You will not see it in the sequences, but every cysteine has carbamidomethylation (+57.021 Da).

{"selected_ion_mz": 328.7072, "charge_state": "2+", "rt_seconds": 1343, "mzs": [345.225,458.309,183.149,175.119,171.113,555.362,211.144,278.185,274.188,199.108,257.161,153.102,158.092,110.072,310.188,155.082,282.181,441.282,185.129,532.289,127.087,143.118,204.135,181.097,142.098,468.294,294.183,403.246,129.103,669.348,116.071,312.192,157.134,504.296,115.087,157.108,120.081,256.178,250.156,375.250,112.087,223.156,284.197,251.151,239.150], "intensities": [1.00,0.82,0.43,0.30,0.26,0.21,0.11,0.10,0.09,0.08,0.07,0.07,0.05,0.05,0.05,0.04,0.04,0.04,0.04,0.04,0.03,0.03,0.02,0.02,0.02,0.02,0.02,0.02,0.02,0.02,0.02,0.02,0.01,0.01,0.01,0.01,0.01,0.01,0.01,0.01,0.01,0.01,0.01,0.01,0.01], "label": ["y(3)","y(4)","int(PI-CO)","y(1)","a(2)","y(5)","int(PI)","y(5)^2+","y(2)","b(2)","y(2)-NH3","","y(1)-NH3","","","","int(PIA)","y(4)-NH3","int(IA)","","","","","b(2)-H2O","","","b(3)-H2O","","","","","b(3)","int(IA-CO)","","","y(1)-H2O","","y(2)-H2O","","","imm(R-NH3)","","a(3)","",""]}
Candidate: TPIAVR 0.50 or TPLAVR 0.50
The I/L forms fit the peaks equally well.
Measured neutral mass: 655.400 Da

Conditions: Derived from Homo sapiens. The protease used was trypsin. The experiment used HCD for fragmentation.